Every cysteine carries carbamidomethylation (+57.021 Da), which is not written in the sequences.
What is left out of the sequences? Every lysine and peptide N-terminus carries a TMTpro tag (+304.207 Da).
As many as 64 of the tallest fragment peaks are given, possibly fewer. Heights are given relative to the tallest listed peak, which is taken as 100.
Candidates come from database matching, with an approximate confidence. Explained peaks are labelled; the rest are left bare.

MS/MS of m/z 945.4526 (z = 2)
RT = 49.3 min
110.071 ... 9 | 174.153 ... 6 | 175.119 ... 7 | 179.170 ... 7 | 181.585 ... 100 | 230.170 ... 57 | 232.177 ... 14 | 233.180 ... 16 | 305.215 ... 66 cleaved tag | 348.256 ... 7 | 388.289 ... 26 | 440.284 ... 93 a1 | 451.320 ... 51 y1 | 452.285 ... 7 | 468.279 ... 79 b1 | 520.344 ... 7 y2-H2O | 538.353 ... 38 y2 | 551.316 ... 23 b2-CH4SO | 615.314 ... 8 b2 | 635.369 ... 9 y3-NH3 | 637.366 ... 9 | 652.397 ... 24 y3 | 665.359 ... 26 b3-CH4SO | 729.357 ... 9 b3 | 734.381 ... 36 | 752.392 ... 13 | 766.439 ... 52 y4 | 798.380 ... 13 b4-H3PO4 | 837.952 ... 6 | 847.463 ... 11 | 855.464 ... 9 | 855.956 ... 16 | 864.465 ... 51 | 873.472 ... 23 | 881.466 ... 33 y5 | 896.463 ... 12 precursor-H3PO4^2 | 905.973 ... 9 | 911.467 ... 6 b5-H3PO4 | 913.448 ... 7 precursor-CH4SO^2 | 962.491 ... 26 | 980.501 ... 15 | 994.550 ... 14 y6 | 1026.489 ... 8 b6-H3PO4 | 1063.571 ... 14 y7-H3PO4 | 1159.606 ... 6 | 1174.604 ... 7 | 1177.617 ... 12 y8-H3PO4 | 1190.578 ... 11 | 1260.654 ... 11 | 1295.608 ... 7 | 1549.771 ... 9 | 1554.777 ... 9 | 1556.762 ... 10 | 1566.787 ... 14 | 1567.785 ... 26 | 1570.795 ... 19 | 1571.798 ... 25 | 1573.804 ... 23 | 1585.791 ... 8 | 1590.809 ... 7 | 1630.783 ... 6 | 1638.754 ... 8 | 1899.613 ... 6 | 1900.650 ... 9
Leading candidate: YM(+15.99)NS(+79.97)IDNNSK - 0.99
Modifications: oxidation on M2 and phosphorylation on S4
Chemical formula: C64[13C]14H127N16[15N]4O29PS
Matched intensity: 46%
Taxon: Plasmodium falciparum
Order not fixed by the main ion series: none

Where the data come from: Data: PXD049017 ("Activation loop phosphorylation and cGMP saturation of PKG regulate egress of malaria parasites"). Species sampled: Plasmodium falciparum 3D7. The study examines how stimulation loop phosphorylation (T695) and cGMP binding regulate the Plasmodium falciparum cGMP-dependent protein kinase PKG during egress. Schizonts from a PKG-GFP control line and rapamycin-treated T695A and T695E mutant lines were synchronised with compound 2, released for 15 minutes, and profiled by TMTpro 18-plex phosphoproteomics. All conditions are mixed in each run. Experimental condition: strain: 3D7; material: schizonts; treatment: compound 2 for 2 h then washout for 15 min; extract: phosphopeptides (SMOAC TiO2 and Fe-NTA), high pH reversed-phase fraction; tmt mix: PKG-GFP control, pkg T695A and pkg T695E lines (rapamycin treated), 3 biological x 2 technical replicates; fraction: 4. Proteins were proteolysed with trypsin. Instrument: Orbitrap Eclipse, HCD.